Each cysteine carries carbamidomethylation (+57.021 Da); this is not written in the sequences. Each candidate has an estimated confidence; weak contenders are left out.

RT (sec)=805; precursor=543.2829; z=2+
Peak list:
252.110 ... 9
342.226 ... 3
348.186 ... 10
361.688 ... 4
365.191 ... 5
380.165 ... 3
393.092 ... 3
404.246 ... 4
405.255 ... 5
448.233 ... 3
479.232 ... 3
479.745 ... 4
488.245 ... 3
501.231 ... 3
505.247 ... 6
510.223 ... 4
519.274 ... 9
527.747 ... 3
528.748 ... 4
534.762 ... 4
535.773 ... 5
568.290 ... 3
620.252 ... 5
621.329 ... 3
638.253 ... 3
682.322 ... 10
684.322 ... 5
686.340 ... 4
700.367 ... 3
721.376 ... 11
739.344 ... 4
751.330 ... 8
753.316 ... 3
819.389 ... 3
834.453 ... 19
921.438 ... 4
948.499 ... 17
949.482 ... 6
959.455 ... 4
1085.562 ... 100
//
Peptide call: HNITTDSLGK
Chance of being right: 99%
Close rivals: nothing close
Modified residues: none | Molecular formula: C45H76N14O17 | Theoretical neutral mass: 1084.5513 Da | Mass error: -0.0 ppm | Bonds covered: 5 of 9 | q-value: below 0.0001 | Protein: GldJ (gldJ, Q8KRM8) | Position in protein: 480-489 | Precursor neutral mass: 1084.551 Da | Stretches of unproven order: S7-K10
Fragment ions: 252.110 (b2), 365.191 (b3), 404.246 (y4), 448.233 (b4-18), 519.274 (y5), 534.762 (parent-17^2), 682.322 (b6), 721.376 (y7), 751.330 (b7-18), 834.453 (y8), 921.438 (b9-18), 948.499 (y9), 1085.562 (parent)

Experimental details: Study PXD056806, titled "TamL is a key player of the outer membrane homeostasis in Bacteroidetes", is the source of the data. Organism(s): Flavobacterium johnsoniae. Conditions of this sample: medium: CYE medium. Protease for the digest: trypsin. Instrument for these spectra: timsTOF Pro.